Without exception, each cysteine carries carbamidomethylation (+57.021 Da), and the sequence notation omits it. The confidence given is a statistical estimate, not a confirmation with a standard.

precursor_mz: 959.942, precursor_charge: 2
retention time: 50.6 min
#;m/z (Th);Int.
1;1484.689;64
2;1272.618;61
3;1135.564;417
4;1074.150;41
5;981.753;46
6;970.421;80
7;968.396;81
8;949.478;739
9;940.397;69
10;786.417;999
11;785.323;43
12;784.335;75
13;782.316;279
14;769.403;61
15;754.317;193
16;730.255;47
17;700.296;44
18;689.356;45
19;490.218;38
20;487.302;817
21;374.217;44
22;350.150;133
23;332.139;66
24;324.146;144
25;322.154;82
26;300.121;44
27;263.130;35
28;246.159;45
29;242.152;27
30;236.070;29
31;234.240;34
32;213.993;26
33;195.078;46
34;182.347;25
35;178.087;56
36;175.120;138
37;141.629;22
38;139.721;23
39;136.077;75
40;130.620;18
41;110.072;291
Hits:
1. (+42.01)-YQTPDHWYPSDLQAR - 0.99
PTMs: acetylation on the N-terminus
Share of listed intensity explained: 76%
Observed mass: 1917.869 Da
Matched peaks: immonium H 110.072 | immonium Y 136.077 | y1 175.120 | a1 178.087 | int(LQ) 242.152 | y2 246.159 | int(PSD) 300.121 | int(HW) 324.146 | int(WY) 350.150 | y3 374.217 | y4 487.302 | y6 689.356 | b6 784.335 | y7 786.417 | y8 949.478 | b7 970.421 | y9 1135.564 | y10 1272.618 | y12 1484.689

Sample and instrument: Sample source (organism): Homo sapiens. Enzymatic digestion was performed using trypsin. Dissociation method: HCD.